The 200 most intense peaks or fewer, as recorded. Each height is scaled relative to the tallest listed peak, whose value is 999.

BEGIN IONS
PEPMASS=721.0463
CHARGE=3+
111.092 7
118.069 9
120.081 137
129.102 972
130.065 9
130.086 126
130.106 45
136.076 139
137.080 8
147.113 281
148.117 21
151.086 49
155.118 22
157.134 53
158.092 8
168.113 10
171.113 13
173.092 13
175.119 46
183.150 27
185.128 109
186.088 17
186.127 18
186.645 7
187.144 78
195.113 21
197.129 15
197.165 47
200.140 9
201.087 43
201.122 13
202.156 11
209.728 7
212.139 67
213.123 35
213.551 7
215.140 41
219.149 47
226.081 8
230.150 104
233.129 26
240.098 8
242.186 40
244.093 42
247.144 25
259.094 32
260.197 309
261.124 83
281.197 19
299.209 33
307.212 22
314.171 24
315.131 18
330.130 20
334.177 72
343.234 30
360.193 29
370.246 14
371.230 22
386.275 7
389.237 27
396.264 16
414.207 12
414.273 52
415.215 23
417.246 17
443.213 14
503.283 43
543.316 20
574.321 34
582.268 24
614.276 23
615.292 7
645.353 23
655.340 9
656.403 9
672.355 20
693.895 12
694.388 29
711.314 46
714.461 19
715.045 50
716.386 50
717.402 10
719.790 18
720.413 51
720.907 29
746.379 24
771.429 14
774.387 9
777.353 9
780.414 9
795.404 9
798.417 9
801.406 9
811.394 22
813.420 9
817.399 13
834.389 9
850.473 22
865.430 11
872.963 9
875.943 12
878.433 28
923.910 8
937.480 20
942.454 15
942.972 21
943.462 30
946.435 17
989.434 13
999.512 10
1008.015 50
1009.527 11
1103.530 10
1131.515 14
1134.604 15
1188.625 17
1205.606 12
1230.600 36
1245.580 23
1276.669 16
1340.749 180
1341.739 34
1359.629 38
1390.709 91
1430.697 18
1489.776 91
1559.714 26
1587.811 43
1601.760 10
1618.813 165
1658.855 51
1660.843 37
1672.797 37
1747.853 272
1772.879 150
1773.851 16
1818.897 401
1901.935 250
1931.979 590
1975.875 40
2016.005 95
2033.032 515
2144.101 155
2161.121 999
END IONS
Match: KTLAEEVNAAFRDAAANELK
Confidence: secure
Lower-ranked matches: none found
Modifications: none
Mass error: -0.2 ppm
Explained intensity: 76%
Bond coverage: 15 of 19
Protein's organism: Brachypodium distachyon
Stretches of unproven order: A9-D13
Peak labels: 120.081: immonium F | 129.102: y(1)-H2O | 130.086: y(1)-NH3 | 130.106: y(1)-H2O M+1 | 147.113: y(1) | 148.117: y(1) M+1 | 157.134: int(LA-CO) | 158.092: int(NA-CO) | 173.092: int(AE-CO) | 185.128: int(LA) | 186.088: int(NA) | 187.144: int(TL-CO) | 197.129: int(TL-H2O) | 201.087: int(AE) | 202.156: a(2) | 212.139: b(2)-H2O | 213.123: b(2)-NH3 | 215.140: int(TL) | 226.081: int(NE-H2O) | 230.150: b(2) | 242.186: y(2)-H2O | 244.093: int(NE) | 259.094: int(EE) | 260.197: y(2) | 314.171: int(LAE) | 315.131: int(ANE) | 330.130: int(AEE) | 343.234: b(3) | 371.230: y(3)-H2O | 386.275: a(4) | 389.237: y(3) | 396.264: b(4)-H2O | 414.207: int(RDAA) | 414.273: b(4) | 415.215: int(TLAE) | 443.213: int(LAEE) | 503.283: y(4) | 543.316: b(5) | 574.321: y(5) | 645.353: y(6) | 672.355: b(6) | 715.045: prec-H2O+++ | 716.386: y(7) | 771.429: b(7) | 801.406: y(15)-NH3++ | 865.430: y(16)-H2O++ | 878.433: b(17)-NH3++ | 1008.015: b(19)++ | 1009.527: b(10)-H2O | 1276.669: y(12) | 1390.709: y(13) | 1489.776: y(14) | 1587.811: b(15) | 1618.813: y(15) | 1658.855: b(16) | 1747.853: y(16) | 1772.879: b(17) | 1818.897: y(17) | 1901.935: b(18) | 1931.979: y(18) | 2016.005: y(19)-NH3 | 2033.032: y(19) | 2161.121: prec

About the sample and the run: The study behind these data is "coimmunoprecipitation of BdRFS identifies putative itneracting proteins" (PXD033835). The sample was prepared from Brachypodium distachyon. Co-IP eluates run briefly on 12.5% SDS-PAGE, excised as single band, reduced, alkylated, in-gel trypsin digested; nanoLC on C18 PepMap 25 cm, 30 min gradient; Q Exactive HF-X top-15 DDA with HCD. Sample conditions: material: leaf; health: healthy; extract: co-immunoprecipitation eluate, in-gel trypsin digest. Proteins were subjected to digestion with trypsin. Fragment m/z values are singly charged equivalents where a charge could be assigned, and as recorded otherwise.